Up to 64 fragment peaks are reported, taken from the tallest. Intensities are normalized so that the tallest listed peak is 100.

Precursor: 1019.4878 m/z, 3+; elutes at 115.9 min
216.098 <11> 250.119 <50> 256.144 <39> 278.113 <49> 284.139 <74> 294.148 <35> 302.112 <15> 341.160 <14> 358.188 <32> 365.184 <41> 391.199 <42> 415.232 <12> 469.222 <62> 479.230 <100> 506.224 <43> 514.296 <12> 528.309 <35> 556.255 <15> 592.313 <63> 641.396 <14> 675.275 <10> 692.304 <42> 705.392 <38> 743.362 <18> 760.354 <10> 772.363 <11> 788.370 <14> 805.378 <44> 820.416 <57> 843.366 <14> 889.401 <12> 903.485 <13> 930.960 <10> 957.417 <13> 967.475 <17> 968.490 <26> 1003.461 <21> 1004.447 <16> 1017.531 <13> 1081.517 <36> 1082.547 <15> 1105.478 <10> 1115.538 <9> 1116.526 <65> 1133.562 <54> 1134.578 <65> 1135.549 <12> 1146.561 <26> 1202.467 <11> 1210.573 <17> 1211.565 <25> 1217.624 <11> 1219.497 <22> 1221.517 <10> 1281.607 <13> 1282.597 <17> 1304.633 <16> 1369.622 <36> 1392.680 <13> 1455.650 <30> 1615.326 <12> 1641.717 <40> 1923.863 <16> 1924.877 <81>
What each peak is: [(294.148, "y2"), (365.184, "y3"), (479.230, "y4"), (592.313, "y5"), (705.392, "y6"), (820.416, "y7"), (967.475, "y8"), (1081.517, "y9"), (1210.573, "y10"), (1281.607, "y11"), (1455.650, "y13"), (1923.863, "y17"), (278.113, "b2"), (391.199, "b3"), (506.224, "b4"), (692.304, "b5"), (805.378, "b6"), (1133.562, "b9"), (528.309, "y5-CH4SO"), (641.396, "y6-CH4SO"), (903.485, "y8-CH4SO"), (1017.531, "y9-CH4SO"), (675.275, "b5-NH3"), (788.370, "b6-NH3"), (889.401, "b7-NH3"), (1003.461, "b8-NH3"), (1115.538, "b9-H2O"), (1116.526, "b9-NH3"), (250.119, "a2"), (216.098, "internal-TN"), (256.144, "internal-PW-CO"), (284.139, "internal-PW"), (302.112, "internal-DW"), (341.160, "internal-PWG")]
Best match: NYLDWLTNIPWGQSSAENFDILNAM[+15.9949]K - 99%
Modified residues: oxidation on M25
Formula: C138H202N34O43S
Explained intensity: 63%
Taxon: Sordaria macrospora
Order not shown by the fragments: N1-Y2, T7-I9, P10-Q13, M25-K26

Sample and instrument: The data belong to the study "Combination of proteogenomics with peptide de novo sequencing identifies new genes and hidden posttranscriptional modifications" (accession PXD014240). The sample analysed here came from Sordaria macrospora. Sample conditions: strain: R19027 (wild type); genotype: wild type; genome: PRJNA391581; material: mycelium; time: 7 days; medium: BMM liquid medium; method: trypsin digestion, pH 8. Digestion protease: trypsin.